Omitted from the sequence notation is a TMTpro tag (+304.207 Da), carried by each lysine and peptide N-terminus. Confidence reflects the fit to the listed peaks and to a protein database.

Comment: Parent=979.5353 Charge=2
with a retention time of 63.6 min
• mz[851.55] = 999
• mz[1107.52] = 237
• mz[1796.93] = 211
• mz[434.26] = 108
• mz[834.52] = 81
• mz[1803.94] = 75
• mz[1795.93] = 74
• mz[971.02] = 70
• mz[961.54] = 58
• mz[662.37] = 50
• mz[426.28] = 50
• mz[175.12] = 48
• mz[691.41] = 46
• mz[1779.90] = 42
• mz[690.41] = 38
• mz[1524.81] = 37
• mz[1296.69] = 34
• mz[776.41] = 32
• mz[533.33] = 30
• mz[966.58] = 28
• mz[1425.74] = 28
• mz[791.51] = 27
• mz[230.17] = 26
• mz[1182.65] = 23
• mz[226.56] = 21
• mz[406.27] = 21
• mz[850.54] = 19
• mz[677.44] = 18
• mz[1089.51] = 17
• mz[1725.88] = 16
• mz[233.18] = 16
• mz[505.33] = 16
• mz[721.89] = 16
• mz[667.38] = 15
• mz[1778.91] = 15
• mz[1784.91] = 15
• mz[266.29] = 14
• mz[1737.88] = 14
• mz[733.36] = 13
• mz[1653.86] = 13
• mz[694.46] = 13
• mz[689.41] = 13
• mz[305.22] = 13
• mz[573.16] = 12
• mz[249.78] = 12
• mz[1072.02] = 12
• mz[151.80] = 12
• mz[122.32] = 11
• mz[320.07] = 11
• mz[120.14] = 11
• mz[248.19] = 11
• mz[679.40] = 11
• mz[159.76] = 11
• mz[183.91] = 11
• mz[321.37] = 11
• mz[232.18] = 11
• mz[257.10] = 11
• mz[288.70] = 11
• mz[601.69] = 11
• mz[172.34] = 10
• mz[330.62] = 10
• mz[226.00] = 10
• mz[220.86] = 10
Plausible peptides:
  EVENSEDPKFR: near certain, 99%
Theoretical neutral mass: 1957.0402 Da
Mass error: +8.1 ppm
Bond coverage: 7 of 10
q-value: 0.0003
Source protein: Vinculin (Vcl, Q64727)
Precursor neutral mass: 1957.056 Da
Marked peaks:
• mz[851.55] = 999 (y(4))
• mz[1107.52] = 237 (b(7))
• mz[1796.93] = 211 (?)
• mz[434.26] = 108 (b(1))
• mz[834.52] = 81 (y(4)-NH3)
• mz[1803.94] = 75 (?)
• mz[1795.93] = 74 (?)
• mz[971.02] = 70 (precursor-NH3^2)
• mz[961.54] = 58 (?)
• mz[662.37] = 50 (b(3))
• mz[426.28] = 50 (?)
• mz[175.12] = 48 (y(1))
• mz[691.41] = 46 (?)
• mz[1779.90] = 42 (?)
• mz[690.41] = 38 (?)
• mz[1524.81] = 37 (y(10))
• mz[1296.69] = 34 (y(8))
• mz[776.41] = 32 (b(4))
• mz[533.33] = 30 (b(2))
• mz[966.58] = 28 (y(5))
• mz[1425.74] = 28 (y(9))
• mz[791.51] = 27 (?)
• mz[230.17] = 26 (?)
• mz[1182.65] = 23 (y(7))
• mz[226.56] = 21 (?)
• mz[406.27] = 21 (a(1))
• mz[850.54] = 19 (?)
• mz[677.44] = 18 (internal PKF)
• mz[1089.51] = 17 (b(7)-H2O)
• mz[1725.88] = 16 (?)
• mz[233.18] = 16 (?)
• mz[505.33] = 16 (a(2))
• mz[721.89] = 16 (?)
• mz[667.38] = 15 (?)
• mz[1778.91] = 15 (?)
• mz[1784.91] = 15 (?)
• mz[266.29] = 14 (?)
• mz[1737.88] = 14 (?)
• mz[733.36] = 13 (?)
• mz[1653.86] = 13 (?)
• mz[694.46] = 13 (?)
• mz[689.41] = 13 (?)
• mz[305.22] = 13 (whole tag)
• mz[573.16] = 12 (?)
• mz[249.78] = 12 (?)
• mz[1072.02] = 12 (?)
• mz[151.80] = 12 (?)
• mz[122.32] = 11 (?)
• mz[320.07] = 11 (?)
• mz[120.14] = 11 (?)
• mz[248.19] = 11 (?)
• mz[679.40] = 11 (?)
• mz[159.76] = 11 (?)
• mz[183.91] = 11 (?)
• mz[321.37] = 11 (?)
• mz[232.18] = 11 (?)
• mz[257.10] = 11 (?)
• mz[288.70] = 11 (?)
• mz[601.69] = 11 (?)
• mz[172.34] = 10 (?)
• mz[330.62] = 10 (?)
• mz[226.00] = 10 (?)
• mz[220.86] = 10 (?)

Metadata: Sampled organism(s): Mus musculus. Sample conditions: run type: fraction series; material: hippocampus; fraction: 27. The sample was digested using trypsin. Fragmentation by HCD; spectra measured on Orbitrap Exploris 480.